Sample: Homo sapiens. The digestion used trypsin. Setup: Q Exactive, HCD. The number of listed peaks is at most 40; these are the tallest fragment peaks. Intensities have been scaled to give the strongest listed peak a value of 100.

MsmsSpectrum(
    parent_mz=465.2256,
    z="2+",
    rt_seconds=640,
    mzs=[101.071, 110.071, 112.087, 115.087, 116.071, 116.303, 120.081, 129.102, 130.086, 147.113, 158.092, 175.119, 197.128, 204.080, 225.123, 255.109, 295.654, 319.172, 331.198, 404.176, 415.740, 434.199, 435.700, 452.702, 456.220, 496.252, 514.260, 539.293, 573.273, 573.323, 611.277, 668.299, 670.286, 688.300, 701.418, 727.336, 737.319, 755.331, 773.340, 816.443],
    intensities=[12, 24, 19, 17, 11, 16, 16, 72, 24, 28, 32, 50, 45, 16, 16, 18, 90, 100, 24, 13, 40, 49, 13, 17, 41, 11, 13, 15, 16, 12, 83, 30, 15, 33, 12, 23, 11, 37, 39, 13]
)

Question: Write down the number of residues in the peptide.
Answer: The peptide is 8 residues long.

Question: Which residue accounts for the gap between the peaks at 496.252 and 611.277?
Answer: The two peaks differ by 115.025; this matches aspartate (D), residue mass 115.027.

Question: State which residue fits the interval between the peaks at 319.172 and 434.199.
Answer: The difference is 115.027, which corresponds to aspartate (D), residue mass 115.027.

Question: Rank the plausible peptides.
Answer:
* (-17.03)-QLDRDGSR, 99%

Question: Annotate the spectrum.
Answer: immonium Q = 101.071, immonium R-NH3 = 112.087, y_1-NH3 = 158.092, y_1 = 175.119, a_2 = 197.128, b_2 = 225.123, y_5++ = 295.654, y_3 = 319.172, y_4 = 434.199, precursor-H2O++ = 456.220, b_4 = 496.252, y_5-NH3 = 573.273, b_5 = 611.277, b_6 = 668.299, y_6-NH3 = 688.300, a_7 = 727.336, b_7-H2O = 737.319, b_7 = 755.331